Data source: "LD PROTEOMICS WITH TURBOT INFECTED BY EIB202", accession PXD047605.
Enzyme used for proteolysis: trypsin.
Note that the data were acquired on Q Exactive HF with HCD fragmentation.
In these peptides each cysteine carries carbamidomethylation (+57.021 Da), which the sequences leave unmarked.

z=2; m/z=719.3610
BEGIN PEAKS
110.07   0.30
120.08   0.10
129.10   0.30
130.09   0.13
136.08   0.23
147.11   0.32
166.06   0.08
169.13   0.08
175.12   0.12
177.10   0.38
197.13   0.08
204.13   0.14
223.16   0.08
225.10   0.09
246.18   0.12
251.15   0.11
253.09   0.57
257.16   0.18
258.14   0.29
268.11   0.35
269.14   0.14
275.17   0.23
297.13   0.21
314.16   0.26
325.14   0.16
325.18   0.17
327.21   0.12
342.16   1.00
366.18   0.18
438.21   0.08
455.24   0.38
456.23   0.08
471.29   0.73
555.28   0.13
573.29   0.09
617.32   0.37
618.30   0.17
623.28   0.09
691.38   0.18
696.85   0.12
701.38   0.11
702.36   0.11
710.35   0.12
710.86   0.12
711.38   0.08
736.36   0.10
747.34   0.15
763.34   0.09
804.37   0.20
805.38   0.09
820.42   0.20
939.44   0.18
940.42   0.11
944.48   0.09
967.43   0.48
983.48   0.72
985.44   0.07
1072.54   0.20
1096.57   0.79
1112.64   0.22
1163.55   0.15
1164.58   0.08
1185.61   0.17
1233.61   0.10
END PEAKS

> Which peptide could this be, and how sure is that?
DHIQEIFSTYGK - 90%

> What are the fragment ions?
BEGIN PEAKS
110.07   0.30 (H immonium)
120.08   0.10 (F immonium)
129.10   0.30 (y1-H2O)
130.09   0.13 (y1-NH3)
136.08   0.23 (Y immonium)
147.11   0.32 (y1)
166.06   0.08 (?)
169.13   0.08 (?)
175.12   0.12 (?)
177.10   0.38 (?)
197.13   0.08 (?)
204.13   0.14 (y2)
223.16   0.08 (?)
225.10   0.09 (a2)
246.18   0.12 (?)
251.15   0.11 (?)
253.09   0.57 (b2)
257.16   0.18 (?)
258.14   0.29 (?)
268.11   0.35 (?)
269.14   0.14 (?)
275.17   0.23 (?)
297.13   0.21 (?)
314.16   0.26 (?)
325.14   0.16 (?)
325.18   0.17 (?)
327.21   0.12 (?)
342.16   1.00 (?)
366.18   0.18 (b3)
438.21   0.08 (?)
455.24   0.38 (?)
456.23   0.08 (?)
471.29   0.73 (?)
555.28   0.13 (y5)
573.29   0.09 (?)
617.32   0.37 (?)
618.30   0.17 (?)
623.28   0.09 (b5)
691.38   0.18 (?)
696.85   0.12 (?)
701.38   0.11 (?)
702.36   0.11 (?)
710.35   0.12 (precursor-H2O++)
710.86   0.12 (?)
711.38   0.08 (?)
736.36   0.10 (b6)
747.34   0.15 (?)
763.34   0.09 (?)
804.37   0.20 (?)
805.38   0.09 (?)
820.42   0.20 (?)
939.44   0.18 (?)
940.42   0.11 (?)
944.48   0.09 (y8)
967.43   0.48 (?)
983.48   0.72 (?)
985.44   0.07 (?)
1072.54   0.20 (y9)
1096.57   0.79 (?)
1112.64   0.22 (?)
1163.55   0.15 (?)
1164.58   0.08 (?)
1185.61   0.17 (y10)
1233.61   0.10 (?)
END PEAKS

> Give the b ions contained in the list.
b2, b3, b5 and b6.

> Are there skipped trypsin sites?
It has none.